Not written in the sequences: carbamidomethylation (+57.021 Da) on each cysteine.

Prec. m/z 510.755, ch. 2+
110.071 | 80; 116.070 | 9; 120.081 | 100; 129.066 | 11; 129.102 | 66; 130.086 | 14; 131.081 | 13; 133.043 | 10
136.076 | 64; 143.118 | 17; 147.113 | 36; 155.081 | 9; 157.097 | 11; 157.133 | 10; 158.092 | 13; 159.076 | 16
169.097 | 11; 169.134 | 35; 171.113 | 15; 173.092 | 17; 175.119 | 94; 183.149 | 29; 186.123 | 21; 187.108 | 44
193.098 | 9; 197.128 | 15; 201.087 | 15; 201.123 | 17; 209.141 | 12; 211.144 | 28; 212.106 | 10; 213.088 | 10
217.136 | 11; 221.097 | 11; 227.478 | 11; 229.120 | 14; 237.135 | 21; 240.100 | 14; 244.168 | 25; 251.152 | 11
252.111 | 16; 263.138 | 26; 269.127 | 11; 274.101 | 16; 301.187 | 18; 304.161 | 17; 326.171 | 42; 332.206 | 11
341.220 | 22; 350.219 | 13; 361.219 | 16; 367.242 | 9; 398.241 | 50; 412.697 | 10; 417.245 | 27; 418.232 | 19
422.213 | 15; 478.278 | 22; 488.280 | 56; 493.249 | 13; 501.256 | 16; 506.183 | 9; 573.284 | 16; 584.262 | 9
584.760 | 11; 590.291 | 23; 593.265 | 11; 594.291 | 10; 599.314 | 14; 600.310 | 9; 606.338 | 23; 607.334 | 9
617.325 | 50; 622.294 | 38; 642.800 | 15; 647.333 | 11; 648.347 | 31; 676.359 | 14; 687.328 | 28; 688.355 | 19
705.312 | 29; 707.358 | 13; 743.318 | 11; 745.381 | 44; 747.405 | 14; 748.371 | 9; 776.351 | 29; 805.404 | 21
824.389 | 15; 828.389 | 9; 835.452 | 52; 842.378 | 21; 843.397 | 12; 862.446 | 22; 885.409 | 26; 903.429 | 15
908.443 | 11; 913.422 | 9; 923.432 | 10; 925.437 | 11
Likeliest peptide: SADVCVTIR
Match probability: 90%
Not ruled out: none found
Modifications: only the fixed ones | Bonds covered: 4 of 8 | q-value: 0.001 | Protein: Integral membrane protein 2B (ITM2B, Q3T0P7) | Residues: 244-252 | Organism: Bos taurus | Order not fixed by the main ion series: S1-A2, C5-I8
Peak labels:
m/z 131.08: a2
m/z 133.04: C(cam) immonium
m/z 158.09: y1-NH3
m/z 159.08: b2
m/z 175.12: y1
m/z 274.10: b3
m/z 648.35: y5
m/z 747.41: y6
m/z 828.39: b8-H2O
m/z 862.45: y7
Probably co-isolated: HVLQQFADNDVSR (3+, m/z 510.25): b2 237.14, b3 350.22, y3 361.22, b4 478.28, y5 590.29, b5 606.34, y6 705.31, y7 776.35

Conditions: Sample from Bos taurus. Recorded for this sample: strain: Holstein; material: rumen epithelium. Enzymatic digestion was performed using trypsin. The fragmentation method was HCD, and the measurements were made on Q Exactive HF.